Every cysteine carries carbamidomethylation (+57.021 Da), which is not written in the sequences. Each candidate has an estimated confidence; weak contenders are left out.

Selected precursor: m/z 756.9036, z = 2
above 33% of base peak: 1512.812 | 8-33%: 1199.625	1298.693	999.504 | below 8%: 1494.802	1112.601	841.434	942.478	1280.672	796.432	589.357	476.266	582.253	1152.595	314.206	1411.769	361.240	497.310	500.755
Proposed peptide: TLVSIGTHDLDTIK, secure, 99%
Modified residues: none | Formula: C66H113N17O23 | Calculated monoisotopic mass: 1511.8195 Da | Precursor mass error: -17.8 ppm | Matched intensity: 93% | Bond coverage: 10 of 13 | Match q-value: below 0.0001 | Protein match: Phenylalanine--tRNA ligase beta subunit (PDIGIT_LOCUS6074, A0A9W4UC95) | Position in protein: 147-160 | Order taken from the database: H8-D9, T12-K14
Peak labels: [(314.206, "b3"), (361.240, "y3"), (476.266, "y4"), (589.357, "y5"), (841.434, "y7"), (942.478, "y8"), (999.504, "y9"), (1112.601, "y10"), (1152.595, "b11"), (1199.625, "y11"), (1280.672, "y12-H2O"), (1298.693, "y12"), (1411.769, "y13"), (1512.812, "precursor")]

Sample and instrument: Species of origin: Periconia digitata. The sample was digested using trypsin. The data come from timsTOF Pro.